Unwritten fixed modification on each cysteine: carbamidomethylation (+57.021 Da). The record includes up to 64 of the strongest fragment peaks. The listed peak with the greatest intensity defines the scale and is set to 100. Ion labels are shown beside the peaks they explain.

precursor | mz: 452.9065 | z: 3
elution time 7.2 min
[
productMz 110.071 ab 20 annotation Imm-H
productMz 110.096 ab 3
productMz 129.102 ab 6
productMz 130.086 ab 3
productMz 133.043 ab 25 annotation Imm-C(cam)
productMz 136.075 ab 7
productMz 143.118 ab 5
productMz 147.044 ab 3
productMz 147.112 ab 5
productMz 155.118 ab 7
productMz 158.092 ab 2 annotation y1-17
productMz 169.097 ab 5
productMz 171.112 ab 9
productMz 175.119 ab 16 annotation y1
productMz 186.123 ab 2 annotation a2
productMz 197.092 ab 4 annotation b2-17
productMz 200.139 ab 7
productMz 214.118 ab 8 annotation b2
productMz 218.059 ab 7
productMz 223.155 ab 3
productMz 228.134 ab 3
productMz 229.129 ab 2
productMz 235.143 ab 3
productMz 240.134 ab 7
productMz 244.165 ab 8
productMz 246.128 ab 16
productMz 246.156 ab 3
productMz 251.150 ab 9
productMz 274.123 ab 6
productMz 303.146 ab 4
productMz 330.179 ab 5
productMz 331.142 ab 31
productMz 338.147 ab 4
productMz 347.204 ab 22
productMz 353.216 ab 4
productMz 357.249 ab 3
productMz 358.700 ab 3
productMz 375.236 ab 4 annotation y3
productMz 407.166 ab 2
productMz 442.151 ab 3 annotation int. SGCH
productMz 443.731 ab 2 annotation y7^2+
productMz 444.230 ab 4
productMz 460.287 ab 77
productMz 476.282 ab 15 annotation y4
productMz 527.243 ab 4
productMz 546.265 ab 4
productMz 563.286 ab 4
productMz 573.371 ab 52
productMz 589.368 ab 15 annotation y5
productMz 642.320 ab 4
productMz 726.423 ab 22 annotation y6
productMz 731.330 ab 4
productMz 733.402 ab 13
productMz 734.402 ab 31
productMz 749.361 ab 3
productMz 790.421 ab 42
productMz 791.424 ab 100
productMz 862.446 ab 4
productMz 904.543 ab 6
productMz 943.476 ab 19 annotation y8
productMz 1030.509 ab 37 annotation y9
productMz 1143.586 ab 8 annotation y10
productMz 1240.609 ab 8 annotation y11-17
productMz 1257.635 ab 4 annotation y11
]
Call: VNLSGCHLTSLR
Est. probability: 0.99
Alternative assignments: none
PTMs: only the fixed ones | Chemical formula: C56H97N19O18S | Theoretical neutral mass: 1355.6980 Da | Precursor error: -0.2 ppm | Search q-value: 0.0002 | Residues whose order the peaks leave open: S10-L11

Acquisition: Digestion was done with trypsin. Mass spectrometer used: Orbitrap Fusion Lumos.